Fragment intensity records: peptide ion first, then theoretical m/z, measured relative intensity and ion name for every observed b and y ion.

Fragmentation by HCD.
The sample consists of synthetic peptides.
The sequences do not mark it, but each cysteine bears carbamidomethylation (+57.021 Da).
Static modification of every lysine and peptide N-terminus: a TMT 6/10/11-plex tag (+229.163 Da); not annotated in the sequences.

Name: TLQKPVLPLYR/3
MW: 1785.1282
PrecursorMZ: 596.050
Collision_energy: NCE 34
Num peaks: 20
175.119 50 y1
331.218 12 b1
338.182 3 y2
444.302 8 b2
465.313 74 b4^2+
513.839 3 b5^2+
548.319 17 y4
563.373 48 b6^2+
572.361 12 b3
607.895 14 y8^2+
619.915 100 b7^2+
661.403 8 y5
668.442 7 b8^2+
671.924 11 y9^2+
724.984 37 b9^2+
728.466 18 y10^2+
760.472 2 y6
806.516 16 b10^2+
857.524 27 y7
929.618 1 b4

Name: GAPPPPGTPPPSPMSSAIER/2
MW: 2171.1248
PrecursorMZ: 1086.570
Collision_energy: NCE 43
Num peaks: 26
175.119 19 y1
287.192 68 b1
304.162 4 y2
358.229 100 b2
417.246 3 y3
455.282 41 b3
488.283 5 y4
537.766 2 y10^2+
552.334 3 b4
575.315 6 y5
586.292 28 y11^2+
634.819 10 y12^2+
662.347 6 y6
793.387 3 y7
810.906 6 y16^2+
890.440 16 y8
904.509 2 b8
977.472 5 y9
1074.525 18 y10
1171.578 21 y11
1268.630 47 y12
1426.699 5 y14
1523.752 13 y15
1620.805 5 y16
1717.858 2 y17
1814.911 2 y18

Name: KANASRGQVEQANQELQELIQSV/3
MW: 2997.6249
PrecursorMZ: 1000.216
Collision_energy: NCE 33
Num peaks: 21
118.086 9 y1
205.118 7 y2
333.177 16 y3
446.261 4 y4
543.843 4 b6^2+
587.428 4 b1
636.383 7 b8^2+
685.917 7 b9^2+
750.438 23 b10^2+
849.986 20 b12^2+
907.008 25 b13^2+
971.037 29 b14^2+
1035.035 7 y18^2+
1035.558 82 b15^2+
1092.100 62 b16^2+
1156.130 41 b17^2+
1220.651 100 b18^2+
1277.193 50 b19^2+
1333.735 21 b20^2+
1397.764 4 b21^2+
1499.870 2 b10

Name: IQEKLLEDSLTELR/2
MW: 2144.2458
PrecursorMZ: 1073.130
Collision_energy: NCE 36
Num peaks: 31
175.119 39 y1
288.203 52 y2
343.254 26 b1
417.246 4 y3
471.313 14 b2
518.293 5 y4
600.355 14 b3
631.377 5 y5
656.916 3 b7^2+
714.429 19 b8^2+
718.409 100 y6
757.945 11 b9^2+
773.456 11 y11^2+
814.487 4 b10^2+
833.436 20 y7
865.011 8 b11^2+
902.007 9 y13^2+
929.532 16 b12^2+
957.613 17 b4
962.479 10 y8
986.074 11 b13^2+
1070.697 16 b5
1075.563 12 y9
1183.781 8 b6
1188.647 12 y10
1312.824 12 b7
1427.851 38 b8
1545.905 7 y11
1803.006 5 y13
1858.057 4 b12
1971.141 4 b13

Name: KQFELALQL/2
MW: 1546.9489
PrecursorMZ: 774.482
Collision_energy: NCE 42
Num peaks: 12
132.102 3 y1
260.160 2 y2
496.302 100 b4^2+
552.845 49 b5^2+
587.428 6 b1
588.363 31 b6^2+
644.905 2 b7^2+
715.487 3 b2
862.555 2 b3
991.598 10 b4
1104.682 5 b5
1175.719 4 b6

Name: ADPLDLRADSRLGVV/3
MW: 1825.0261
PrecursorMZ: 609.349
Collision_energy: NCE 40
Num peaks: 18
118.086 3 y1
217.155 3 y2
301.207 12 b1
416.234 100 b2
486.783 4 y9^2+
505.795 2 b7^2+
513.287 13 b3
543.325 94 y10^2+
598.827 8 b9^2+
600.838 2 y11^2+
626.371 6 b4
630.393 36 y6
642.343 2 b10^2+
657.380 6 y12^2+
705.907 22 y13^2+
741.398 52 b5
745.420 4 y7
816.457 9 y8

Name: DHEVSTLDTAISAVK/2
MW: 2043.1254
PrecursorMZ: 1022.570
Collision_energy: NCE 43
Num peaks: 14
345.197 100 b1
376.276 60 y1
475.344 20 y2
482.256 59 b2
546.381 12 y3
611.299 94 b3
633.413 19 y4
710.367 33 b4
746.497 5 y5
797.399 11 b5
898.447 10 b6
918.582 10 y7
1126.558 18 b8
1227.605 6 b9

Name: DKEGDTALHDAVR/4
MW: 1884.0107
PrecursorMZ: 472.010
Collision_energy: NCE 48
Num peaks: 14
175.119 50 y1
274.187 5 y2
299.159 21 y5^2+
345.224 42 y3
351.731 9 b2^2+
416.252 12 b3^2+
444.763 10 b4^2+
460.251 35 y4
502.277 100 b5^2+
552.800 14 b6^2+
588.319 5 b7^2+
597.310 10 y5
710.394 3 y6
1003.546 1 b5

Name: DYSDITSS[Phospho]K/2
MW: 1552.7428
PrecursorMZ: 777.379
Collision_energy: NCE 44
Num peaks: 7
345.197 69 b1
376.276 24 y1
508.260 14 b2
595.292 11 b3
710.319 100 b4
823.404 13 b5
924.451 4 b6